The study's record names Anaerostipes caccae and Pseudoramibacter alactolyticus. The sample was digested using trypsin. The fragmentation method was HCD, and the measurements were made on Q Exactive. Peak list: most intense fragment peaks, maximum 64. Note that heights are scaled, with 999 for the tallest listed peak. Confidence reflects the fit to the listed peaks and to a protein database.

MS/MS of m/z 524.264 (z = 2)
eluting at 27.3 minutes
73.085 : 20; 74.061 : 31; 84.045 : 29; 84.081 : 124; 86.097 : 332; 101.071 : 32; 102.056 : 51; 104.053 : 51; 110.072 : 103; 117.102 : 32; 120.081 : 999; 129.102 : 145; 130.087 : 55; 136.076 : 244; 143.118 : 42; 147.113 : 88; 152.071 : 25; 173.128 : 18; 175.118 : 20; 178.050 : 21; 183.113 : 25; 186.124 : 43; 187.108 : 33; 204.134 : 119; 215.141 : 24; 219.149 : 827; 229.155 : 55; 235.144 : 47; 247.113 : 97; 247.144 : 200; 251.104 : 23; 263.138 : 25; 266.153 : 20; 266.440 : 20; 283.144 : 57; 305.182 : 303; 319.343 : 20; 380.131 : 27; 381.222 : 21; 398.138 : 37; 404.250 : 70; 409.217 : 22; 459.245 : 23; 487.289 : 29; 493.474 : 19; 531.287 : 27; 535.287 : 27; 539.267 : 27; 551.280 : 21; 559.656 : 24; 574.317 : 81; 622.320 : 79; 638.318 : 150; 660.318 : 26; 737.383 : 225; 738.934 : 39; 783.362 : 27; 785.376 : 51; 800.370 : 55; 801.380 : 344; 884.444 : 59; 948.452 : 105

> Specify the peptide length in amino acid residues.
A total of 9 residues.

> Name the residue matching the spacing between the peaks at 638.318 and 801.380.
Gap 163.062: tyrosine (Y), residue mass 163.063.

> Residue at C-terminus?
Lysine (K).

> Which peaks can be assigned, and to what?
147.113 (y1 +K); 204.134 (y2 +G); 305.182 (y3 +T); 404.250 (y4 +V); 551.280 (y5 +M(ox)); 638.318 (y6 +S); 801.380 (y7 +Y); 948.452 (y8 +F); 247.144 (b2 +VF); 129.102 (y1-H2O); 130.087 (y1-NH3); 186.124 (y2-H2O); 187.108 (y2-NH3); 487.289 (y5-CH4SO); 574.317 (y6-CH4SO); 737.383 (y7-CH4SO); 219.149 (a2); 247.113 (int. M(ox)V); 251.104 (int. YS); 398.138 (int. YSM(ox)); 74.061 (immonium T); 84.081 (immonium K-NH3); 104.053 (immonium M); 120.081 (immonium F); 136.076 (immonium Y)

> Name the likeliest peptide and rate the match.
1) VFYSM(ox)VTGK (99%)

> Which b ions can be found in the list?
b2.

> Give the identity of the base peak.
Assignment for m/z 120.081: immonium F, i.e. the immonium ion of phenylalanine.

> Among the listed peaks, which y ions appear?
y1, y2, y3, y4, y5, y6, y7 and y8.